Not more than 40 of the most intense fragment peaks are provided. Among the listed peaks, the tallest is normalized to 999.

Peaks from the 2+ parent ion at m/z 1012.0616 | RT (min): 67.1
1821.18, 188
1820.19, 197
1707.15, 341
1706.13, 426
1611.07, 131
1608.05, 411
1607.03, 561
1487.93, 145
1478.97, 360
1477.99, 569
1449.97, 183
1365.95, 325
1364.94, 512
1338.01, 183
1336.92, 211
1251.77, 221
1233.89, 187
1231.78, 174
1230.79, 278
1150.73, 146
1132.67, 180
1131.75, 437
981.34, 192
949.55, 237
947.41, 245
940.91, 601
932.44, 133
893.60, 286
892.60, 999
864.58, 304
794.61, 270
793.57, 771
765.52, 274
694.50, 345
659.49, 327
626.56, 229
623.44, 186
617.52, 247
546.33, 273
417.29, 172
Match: [Formyl]-DRLPLAVVGSNTIIEVNGK
Confidence in the match: moderate, 80%
Could also be: other (very weak, 20%)
Precursor neutral mass: 2022.109 Da
Peak labels:
417.29 y4
546.33 y5
623.44 b5
626.56 b12++
659.49 y6
694.50 b6
765.52 a7
793.57 b7
794.61 b7 isotope
864.58 a8
892.60 b8
893.60 b8 isotope
940.91 y18++
949.55 b9
1131.75 y11
1150.73 b11
1230.79 y12
1231.78 y12 isotope
1233.89 b12-H2O
1251.77 b12
1336.92 a13
1364.94 b13
1365.95 b13 isotope
1449.97 a14
1477.99 b14
1478.97 b14 isotope
1607.03 b15
1608.05 b15 isotope
1611.07 y16
1706.13 b16
1707.15 b16 isotope
1820.19 b17
1821.18 b17 isotope

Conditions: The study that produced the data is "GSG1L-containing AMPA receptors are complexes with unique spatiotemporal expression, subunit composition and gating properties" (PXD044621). The sample was taken from Rattus norvegicus. Sample details: material: brain membranes; extract: affinity purified protein complexes, in-gel tryptic digest. Digested with trypsin. These spectra were measured on LTQ Orbitrap Elite. Fragment tolerance: 0.5 m/z.